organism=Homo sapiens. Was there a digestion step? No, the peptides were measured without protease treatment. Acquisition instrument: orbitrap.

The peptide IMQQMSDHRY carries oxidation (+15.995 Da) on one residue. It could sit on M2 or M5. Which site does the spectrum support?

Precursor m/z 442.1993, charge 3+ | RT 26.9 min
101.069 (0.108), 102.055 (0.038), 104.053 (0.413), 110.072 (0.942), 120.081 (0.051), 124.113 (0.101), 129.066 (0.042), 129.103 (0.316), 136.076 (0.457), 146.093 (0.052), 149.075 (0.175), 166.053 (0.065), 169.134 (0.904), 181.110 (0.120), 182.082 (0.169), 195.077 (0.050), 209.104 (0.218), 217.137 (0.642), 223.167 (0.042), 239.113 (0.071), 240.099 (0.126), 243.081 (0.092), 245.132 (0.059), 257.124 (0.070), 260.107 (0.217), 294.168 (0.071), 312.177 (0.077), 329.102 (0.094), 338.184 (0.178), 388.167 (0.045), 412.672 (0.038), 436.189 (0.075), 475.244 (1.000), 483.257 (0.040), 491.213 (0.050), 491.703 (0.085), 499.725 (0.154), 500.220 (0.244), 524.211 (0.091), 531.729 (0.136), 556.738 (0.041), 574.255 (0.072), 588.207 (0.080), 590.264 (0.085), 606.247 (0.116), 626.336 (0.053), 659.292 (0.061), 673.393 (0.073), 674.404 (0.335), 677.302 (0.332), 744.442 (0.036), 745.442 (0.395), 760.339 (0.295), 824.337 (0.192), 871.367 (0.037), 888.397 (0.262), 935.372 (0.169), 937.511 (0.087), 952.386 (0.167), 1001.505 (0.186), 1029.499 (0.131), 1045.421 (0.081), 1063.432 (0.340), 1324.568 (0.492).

ion(s): b2 at 245.132, y6(2+) at 412.672 and y6 at 824.337 | fits: M5 | does not fit: M2. It sits on M5: IMQQM(+15.99)SDHRY.

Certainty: near certain
Peak assignments:
182.082  y1
338.184  y2
475.244  y3
590.264  y4
677.302  y5
824.337  y6
412.672  y6(2+)
606.247  y9(2+)
245.132  b2
659.292  y5-18
760.339  y6-64
888.397  y7-64
935.372  y7-17
1063.432  y8-17
531.729  y8-18(2+)
574.255  y9-64(2+)
217.137  a2
257.124  int QQ
260.107  int MQ
294.168  int HR
388.167  int MQQ
104.053  Imm-M
110.072  Imm-H
136.076  Imm-Y